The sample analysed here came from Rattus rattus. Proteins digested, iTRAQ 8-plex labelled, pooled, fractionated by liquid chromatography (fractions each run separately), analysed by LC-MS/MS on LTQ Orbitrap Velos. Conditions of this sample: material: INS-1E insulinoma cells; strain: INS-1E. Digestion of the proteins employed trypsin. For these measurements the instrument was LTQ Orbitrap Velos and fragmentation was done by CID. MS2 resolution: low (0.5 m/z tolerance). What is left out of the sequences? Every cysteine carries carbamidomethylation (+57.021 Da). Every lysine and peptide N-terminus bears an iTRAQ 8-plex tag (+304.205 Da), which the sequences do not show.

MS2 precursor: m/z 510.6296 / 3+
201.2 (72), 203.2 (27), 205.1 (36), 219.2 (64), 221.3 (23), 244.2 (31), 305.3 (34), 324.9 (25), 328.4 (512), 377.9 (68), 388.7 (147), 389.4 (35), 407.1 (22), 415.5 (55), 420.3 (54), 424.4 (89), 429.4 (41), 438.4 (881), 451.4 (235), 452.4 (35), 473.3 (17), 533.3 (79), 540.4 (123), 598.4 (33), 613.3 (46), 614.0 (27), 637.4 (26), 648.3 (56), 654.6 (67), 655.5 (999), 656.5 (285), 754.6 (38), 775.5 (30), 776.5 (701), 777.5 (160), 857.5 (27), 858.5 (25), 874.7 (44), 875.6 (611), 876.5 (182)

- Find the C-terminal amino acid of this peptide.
  Lysine (K)

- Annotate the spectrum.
  328.4: y3 2+; 377.9: y4 2+; 388.7: b4 2+; 420.3: b1; 429.4: b5-H2O 2+; 438.4: b5 2+; 451.4: y1; 452.4: y1 M+1; 533.3: b2; 540.4: b7 2+; 637.4: y3-H2O; 648.3: b3; 655.5: y3; 656.5: y3 M+1; 754.6: y4; 776.5: b4; 777.5: b4 M+1; 857.5: b5-H2O; 875.6: b5; 876.5: b5 M+1

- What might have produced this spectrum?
  DIDQVFGK [99%]

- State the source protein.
  DNA-binding protein SMUBP-2 (Ighmbp2, Q9EQN5, Rattus norvegicus), residues 298 to 305.